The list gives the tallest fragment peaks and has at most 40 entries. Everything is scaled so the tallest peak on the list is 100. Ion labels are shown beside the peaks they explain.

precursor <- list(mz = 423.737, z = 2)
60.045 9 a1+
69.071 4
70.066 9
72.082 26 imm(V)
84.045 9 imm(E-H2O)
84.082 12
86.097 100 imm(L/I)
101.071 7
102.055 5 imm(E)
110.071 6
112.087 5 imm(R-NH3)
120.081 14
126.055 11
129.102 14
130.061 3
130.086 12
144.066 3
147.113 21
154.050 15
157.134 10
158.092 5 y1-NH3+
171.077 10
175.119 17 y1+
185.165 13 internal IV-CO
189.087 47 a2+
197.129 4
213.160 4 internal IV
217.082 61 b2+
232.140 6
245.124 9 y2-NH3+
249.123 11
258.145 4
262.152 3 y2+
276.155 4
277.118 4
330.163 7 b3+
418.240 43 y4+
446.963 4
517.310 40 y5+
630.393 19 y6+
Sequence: SEIVGVSR
Estimated confidence: almost certain
Other possibilities: none found
Mods: none
Formula: C35H63N11O13
Calculated mass: 845.4607 Da
Share of listed intensity explained: 69%
Cleavages seen: 5 of 7
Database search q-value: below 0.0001
Source protein: Plakophilin-2 (PKP2, Q99959)
Residues: 197-204
Taxon: Homo sapiens
Neutral mass: 845.459 Da
Order taken from the database: S1-E2, G5-V6

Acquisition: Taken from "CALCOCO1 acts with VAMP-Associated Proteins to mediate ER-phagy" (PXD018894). The sample was obtained from Homo sapiens. The sample: strain: Flp-In T-REx HEK293; material: cell lysate; genotype: stable expression of EGFP-CALCOCO1; treatment: bait: EGFP-CALCOCO1; extract: GFP immunoprecipitate. Digest: trypsin. Mass spectrometer: Q Exactive. Fragmentation method: HCD.